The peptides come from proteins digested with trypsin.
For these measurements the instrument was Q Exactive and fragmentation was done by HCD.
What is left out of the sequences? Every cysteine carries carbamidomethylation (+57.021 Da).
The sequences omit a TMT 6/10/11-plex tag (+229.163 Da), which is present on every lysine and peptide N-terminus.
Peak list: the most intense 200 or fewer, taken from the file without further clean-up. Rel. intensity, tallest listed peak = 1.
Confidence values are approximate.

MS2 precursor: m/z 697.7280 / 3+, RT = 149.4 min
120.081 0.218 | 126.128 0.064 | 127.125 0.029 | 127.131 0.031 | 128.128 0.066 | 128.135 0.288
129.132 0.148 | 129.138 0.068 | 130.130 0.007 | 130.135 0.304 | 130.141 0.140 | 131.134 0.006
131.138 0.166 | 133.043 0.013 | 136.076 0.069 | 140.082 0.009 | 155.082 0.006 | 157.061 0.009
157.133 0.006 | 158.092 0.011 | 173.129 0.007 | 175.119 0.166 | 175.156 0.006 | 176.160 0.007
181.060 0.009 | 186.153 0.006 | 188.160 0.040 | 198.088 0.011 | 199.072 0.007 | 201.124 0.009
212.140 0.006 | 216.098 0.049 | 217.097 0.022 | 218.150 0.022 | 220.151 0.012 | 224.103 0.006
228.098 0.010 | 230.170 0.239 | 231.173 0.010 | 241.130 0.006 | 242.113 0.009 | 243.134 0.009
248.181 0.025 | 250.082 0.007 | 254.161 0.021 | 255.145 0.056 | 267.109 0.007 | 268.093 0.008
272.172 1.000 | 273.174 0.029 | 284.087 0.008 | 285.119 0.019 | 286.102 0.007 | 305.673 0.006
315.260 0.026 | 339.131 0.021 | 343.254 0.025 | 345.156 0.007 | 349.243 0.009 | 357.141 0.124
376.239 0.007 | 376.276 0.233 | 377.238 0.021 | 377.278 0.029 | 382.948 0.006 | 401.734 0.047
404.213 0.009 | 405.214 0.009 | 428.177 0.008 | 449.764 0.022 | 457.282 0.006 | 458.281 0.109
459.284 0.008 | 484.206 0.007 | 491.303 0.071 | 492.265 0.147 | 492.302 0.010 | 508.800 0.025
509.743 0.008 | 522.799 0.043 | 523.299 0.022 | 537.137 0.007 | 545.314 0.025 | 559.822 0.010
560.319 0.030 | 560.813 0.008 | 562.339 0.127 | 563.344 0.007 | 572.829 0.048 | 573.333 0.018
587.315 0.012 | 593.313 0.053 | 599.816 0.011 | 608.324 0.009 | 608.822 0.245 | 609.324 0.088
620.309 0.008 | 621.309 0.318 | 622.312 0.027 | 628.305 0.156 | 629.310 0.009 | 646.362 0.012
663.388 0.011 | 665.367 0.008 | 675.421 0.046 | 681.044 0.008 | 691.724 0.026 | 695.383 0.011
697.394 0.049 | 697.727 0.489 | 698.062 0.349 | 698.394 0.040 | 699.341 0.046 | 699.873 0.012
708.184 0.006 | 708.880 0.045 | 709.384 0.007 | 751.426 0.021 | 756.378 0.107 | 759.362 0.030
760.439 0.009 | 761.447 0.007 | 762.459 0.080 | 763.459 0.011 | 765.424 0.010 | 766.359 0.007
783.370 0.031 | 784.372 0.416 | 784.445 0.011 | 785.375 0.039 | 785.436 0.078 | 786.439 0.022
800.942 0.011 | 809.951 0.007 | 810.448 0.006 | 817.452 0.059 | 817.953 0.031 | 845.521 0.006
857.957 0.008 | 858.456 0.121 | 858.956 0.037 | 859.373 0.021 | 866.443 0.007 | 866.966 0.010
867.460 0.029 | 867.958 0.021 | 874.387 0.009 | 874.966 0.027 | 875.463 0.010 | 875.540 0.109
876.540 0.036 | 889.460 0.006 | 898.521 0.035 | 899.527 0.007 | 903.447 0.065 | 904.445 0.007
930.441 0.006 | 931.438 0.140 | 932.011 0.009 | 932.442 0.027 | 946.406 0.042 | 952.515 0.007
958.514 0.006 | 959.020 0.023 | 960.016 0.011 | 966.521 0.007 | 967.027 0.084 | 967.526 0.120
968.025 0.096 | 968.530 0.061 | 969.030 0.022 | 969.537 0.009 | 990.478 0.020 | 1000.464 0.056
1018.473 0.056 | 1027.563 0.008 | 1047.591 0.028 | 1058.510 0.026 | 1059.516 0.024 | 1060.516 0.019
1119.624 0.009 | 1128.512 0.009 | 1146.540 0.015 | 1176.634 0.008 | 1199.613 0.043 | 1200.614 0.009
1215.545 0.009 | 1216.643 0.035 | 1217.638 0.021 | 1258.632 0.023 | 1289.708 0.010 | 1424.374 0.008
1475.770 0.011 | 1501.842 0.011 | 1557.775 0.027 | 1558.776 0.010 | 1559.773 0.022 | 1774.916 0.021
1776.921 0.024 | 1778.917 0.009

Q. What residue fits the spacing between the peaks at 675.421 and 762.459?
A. They sit 87.038 apart, and that matches serine (S) (residue mass 87.032).

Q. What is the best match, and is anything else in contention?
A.
- LDSTRLEGDLSLADK	99%

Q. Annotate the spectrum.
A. reporter 126.128, reporter 127.125, reporter 127.131, reporter 128.128, reporter 128.135, reporter 129.132, reporter 129.138, reporter 130.130, reporter 130.135, reporter 130.141, reporter 131.134, reporter 131.138, intact tag 230.170, intact tag 13C 231.173, a(1) 315.260, b(1) 343.254, y(1) 376.276, y(1) 13C 377.278, b(5)++ 401.734, b(6)-NH3++ 449.764, b(2) 458.281, b(2) 13C 459.284, y(2) 491.303, y(2) 13C 492.302, b(7)++ 522.799, b(7)++ 13C 523.299, b(3) 545.314, y(3) 562.339, y(3) 13C 563.344, b(9)-H2O++ 599.816, b(9)++ 608.822, b(9)++ 13C 609.324, b(4) 646.362, b(10)++ 665.367, y(4) 675.421, parent-H2O+++ 691.724, parent+++ 697.727, parent+++ 13C 698.062, parent+++ 13C2 698.394, b(11)-H2O++ 699.873, b(11)++ 708.880, b(11)++ 13C 709.384, y(5) 762.459, y(5) 13C 763.459, b(12)++ 765.424, b(5)-H2O 784.445, b(5)-NH3 785.436, b(5)-NH3 13C 786.439, b(13)++ 800.942, y(13)++ 817.452, y(13)++ 13C 817.953, b(14)++ 858.456, b(14)++ 13C 858.956, y(14)++ 874.966, y(14)++ 13C 875.463, y(6) 875.540, y(6) 13C 876.540, b(6)-NH3 898.521, b(6)-NH3 13C 899.527, b(7)-NH3 1027.563, y(8) 1047.591, y(9) 1176.634, b(9)-NH3 1199.613, b(9)-NH3 13C 1200.614, b(9) 1216.643, b(9) 13C 1217.638, y(10) 1289.708

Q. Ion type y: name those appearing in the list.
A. y1, y2, y3, y4, y5, y6, y8, y9, y10, y13 and y14.

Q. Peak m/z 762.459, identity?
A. Assignment for m/z 762.459: y(5), i.e. the last 5 residues (SLADK), charge 1+.

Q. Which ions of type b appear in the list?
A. b1, b2, b3, b4, b5, b7, b9, b10, b11, b12, b13 and b14.

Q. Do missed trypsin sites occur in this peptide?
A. 1 (after R5).